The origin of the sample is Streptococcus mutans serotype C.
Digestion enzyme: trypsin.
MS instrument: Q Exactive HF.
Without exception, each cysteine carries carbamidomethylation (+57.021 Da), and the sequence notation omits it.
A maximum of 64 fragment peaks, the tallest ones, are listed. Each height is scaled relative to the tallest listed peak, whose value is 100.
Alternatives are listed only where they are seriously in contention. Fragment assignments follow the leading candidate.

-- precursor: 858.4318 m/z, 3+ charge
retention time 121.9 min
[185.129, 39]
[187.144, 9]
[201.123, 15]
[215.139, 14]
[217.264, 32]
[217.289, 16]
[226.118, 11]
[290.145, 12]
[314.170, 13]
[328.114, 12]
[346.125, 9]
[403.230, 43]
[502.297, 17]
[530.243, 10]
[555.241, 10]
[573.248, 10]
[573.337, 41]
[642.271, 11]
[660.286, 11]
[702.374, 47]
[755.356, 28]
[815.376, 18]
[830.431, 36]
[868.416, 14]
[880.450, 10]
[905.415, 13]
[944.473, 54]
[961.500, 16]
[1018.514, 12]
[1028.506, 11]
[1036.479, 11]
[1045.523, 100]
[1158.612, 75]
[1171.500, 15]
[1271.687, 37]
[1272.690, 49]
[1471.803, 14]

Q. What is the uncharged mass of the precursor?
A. Using (m/z − 1.00728) × 3, the mass is 2572.274 Da.

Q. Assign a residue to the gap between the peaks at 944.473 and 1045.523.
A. The step is 101.050; threonine (T) has residue mass 101.048 and matches it.

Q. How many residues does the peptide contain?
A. Residue count: 23.

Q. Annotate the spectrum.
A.
290.145 y2
403.230 y3
502.297 y4
573.337 y5
702.374 y6
830.431 y7
944.473 y8
1045.523 y9
1158.612 y10
1271.687 y11
1471.803 y13
185.129 b2
314.170 b3
530.243 b5
1028.506 y9-NH3
1171.500 b11-H2O
187.144 internal LT-CO
201.123 internal SI
215.139 internal LT
328.114 internal ESE-H2O
346.125 internal ESE
573.248 internal PGMWT
1272.690 y11 M+1

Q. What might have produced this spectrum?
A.
1) IAESEPGMWTSILLTNQEAVLDR (very high)

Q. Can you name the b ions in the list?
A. b2, b3 and b5.

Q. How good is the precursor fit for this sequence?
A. Error in ppm: -4.2 (calculated m/z 858.4354).

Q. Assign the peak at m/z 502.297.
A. For m/z 502.297, the assignment is y4: the last 4 residues (VLDR), charge 1+.